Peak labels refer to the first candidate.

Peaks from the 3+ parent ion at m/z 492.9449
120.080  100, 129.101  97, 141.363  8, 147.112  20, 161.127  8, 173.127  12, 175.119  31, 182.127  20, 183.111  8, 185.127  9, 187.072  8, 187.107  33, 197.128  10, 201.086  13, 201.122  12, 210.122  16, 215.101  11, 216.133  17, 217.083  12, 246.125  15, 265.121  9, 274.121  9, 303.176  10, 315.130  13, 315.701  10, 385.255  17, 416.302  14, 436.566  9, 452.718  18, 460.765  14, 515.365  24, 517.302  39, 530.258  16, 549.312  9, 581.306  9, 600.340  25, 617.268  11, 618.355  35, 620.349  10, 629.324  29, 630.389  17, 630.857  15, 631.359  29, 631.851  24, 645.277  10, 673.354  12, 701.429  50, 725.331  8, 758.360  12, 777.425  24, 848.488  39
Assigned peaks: 175.119 (y1), 416.302 (y3), 515.365 (y4), 630.389 (y5), 315.701 (y5^2+), 701.429 (y6), 848.488 (y7), 631.359 (y11^2+), 216.133 (b2), 530.258 (b5), 629.324 (b6), 315.130 (internal AEN), 120.080 (imm F)
Peptide: SKAENVFADVLKR - confident
Modified residues: none | Mass error: +2.2 ppm | Cleavages seen: 8 of 12 | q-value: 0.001 | Protein match: Exocyst complex component 2 (sec-5, Q22706) | Residues: 252-264 | Measured neutral mass: 1475.813 Da

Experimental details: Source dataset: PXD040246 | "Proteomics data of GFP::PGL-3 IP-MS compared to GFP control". Organism of origin: Caenorhabditis elegans. Recorded for this sample: material: embryos; treatment: heat stress (26 °C); extract: GFP-Trap immunoprecipitation. Digested with trypsin. Fragment spectra were generated by HCD and measured on Orbitrap Exploris 480.